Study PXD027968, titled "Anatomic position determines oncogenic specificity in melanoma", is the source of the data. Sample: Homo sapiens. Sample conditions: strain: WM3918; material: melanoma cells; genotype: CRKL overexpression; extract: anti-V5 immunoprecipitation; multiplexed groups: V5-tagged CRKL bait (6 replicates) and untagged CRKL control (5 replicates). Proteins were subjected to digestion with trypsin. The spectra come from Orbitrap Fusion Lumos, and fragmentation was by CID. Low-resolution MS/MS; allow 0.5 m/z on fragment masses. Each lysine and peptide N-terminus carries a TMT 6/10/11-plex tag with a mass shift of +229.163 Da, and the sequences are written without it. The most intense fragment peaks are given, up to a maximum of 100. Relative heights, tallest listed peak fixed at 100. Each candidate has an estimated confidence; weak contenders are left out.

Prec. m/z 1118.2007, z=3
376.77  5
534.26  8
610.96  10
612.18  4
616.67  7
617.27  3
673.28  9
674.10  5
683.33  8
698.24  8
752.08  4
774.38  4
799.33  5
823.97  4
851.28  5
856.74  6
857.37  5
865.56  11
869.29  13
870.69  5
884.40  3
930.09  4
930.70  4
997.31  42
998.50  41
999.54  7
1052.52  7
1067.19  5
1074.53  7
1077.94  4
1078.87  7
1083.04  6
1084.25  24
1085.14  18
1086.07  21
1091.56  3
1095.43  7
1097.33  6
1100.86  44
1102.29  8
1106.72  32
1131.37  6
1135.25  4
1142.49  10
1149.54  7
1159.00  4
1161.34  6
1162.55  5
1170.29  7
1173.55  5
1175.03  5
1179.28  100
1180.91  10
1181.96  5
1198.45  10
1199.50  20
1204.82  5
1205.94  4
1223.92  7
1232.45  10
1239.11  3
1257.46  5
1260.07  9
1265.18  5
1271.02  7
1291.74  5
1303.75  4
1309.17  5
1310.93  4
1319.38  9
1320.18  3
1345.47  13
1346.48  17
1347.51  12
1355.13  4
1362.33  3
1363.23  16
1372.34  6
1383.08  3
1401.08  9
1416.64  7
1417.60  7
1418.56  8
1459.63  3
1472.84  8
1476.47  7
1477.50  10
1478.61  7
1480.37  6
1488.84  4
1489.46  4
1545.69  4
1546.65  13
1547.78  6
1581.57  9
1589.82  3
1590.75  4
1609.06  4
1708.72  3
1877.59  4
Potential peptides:
- PDQISVSEFIAETTEDYNSPTTSSFTTR (very strong, 99%)
Modified residues: only the fixed ones
Formula: C142[13C]4H223N34[15N]O55
Monoisotopic mass: 3351.5833 Da
Matched intensity: 26%
Bond coverage: 14 of 27
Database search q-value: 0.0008
Source protein: Arf-GAP with SH3 domain, ANK repeat and PH domain-containing protein 1 (ASAP1, Q9ULH1)
Location: 22-49
Organism: Homo sapiens
Order not shown by the fragments: P1-I4, S5-V6, E8-F9, T13-E15, D16-Y17, P20-T21, S24-R28
Ions assigned:
610.96  y5
698.24  y6
799.33  y7
997.31  y9
1084.25  y10
1198.45  y11
1476.47  y13
1199.50  y21++
683.33  b4
869.29  b6
1232.45  b9
1345.47  b10
673.28  b10++
1416.64  b11
1545.69  b12
1077.94  b17++
851.28  b6-H2O
865.56  b14-H2O++
1319.38  b22-H2O++ or b22-NH3++
1085.14  y10 isotope
1417.60  b11 isotope